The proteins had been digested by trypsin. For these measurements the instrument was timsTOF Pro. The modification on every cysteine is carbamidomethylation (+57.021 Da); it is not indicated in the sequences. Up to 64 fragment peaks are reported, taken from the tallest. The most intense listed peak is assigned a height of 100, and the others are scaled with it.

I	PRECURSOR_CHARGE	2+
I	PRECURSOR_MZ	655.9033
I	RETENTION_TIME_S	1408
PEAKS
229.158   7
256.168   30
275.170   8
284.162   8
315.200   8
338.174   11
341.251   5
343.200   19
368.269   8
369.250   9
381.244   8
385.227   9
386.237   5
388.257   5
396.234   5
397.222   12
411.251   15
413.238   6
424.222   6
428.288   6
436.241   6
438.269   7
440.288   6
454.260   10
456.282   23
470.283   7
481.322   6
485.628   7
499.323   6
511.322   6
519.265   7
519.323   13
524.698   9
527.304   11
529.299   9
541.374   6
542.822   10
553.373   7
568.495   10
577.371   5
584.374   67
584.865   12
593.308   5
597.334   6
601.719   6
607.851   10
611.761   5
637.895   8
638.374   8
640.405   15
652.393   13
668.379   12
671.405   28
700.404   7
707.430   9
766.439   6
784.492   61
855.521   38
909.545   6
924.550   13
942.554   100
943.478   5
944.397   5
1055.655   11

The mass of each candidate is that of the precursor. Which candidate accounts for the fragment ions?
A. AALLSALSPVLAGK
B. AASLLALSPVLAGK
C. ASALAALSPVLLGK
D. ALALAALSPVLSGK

Candidate A. b and y ions that find a matching peak: 13 for A, 10 for B, 1 for C and 6 for D.

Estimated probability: 0.99
Peak annotations: [(275.17, "y3"), (388.26, "y4"), (584.37, "y6"), (671.41, "y7"), (784.49, "y8"), (855.52, "y9"), (942.55, "y10"), (1055.66, "y11"), (584.87, "y12 2+"), (256.17, "b3"), (369.25, "b4"), (456.28, "b5"), (640.41, "b7"), (924.55, "y10-H2O"), (519.32, "y11-H2O 2+"), (438.27, "b5-H2O"), (428.29, "a5"), (284.16, "int. SPV")]